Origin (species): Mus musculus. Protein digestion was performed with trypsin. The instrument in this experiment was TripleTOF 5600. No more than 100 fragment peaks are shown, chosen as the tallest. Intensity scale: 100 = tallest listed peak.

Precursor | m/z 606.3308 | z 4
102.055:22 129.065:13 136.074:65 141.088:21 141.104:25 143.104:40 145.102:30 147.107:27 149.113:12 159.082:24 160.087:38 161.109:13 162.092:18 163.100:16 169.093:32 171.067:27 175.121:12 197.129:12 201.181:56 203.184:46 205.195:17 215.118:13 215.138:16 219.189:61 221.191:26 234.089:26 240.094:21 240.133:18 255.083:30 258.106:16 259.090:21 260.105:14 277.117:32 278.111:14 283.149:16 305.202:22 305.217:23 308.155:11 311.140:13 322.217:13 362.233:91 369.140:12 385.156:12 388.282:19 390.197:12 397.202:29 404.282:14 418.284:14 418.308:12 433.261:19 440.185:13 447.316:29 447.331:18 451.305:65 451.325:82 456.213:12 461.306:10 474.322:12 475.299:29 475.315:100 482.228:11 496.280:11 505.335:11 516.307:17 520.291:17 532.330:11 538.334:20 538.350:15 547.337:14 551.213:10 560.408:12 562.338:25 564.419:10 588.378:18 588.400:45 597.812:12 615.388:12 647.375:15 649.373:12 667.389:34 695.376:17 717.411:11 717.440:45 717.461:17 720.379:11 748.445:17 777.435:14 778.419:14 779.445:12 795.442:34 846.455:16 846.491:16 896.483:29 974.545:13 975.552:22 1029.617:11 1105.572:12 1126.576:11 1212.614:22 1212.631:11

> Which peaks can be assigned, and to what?
imm(E): 102.055
imm(Y): 136.074
b1: 362.233
a2: 447.316
y1: 451.325
b2: 475.315
y2: 538.350
a3: 560.408
b3: 588.400
y3-18: 649.373
y3: 667.389
b4: 717.440
y4-18: 777.435
y4-17: 778.419
y4: 795.442
b5: 846.491
y5: 896.483
b6: 974.545

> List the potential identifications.
1) [iTRAQ8plex]-GILEEQYFELTQESK[iTRAQ8plex], probability 90%

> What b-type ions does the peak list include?
b1, b2, b3, b4, b5 and b6.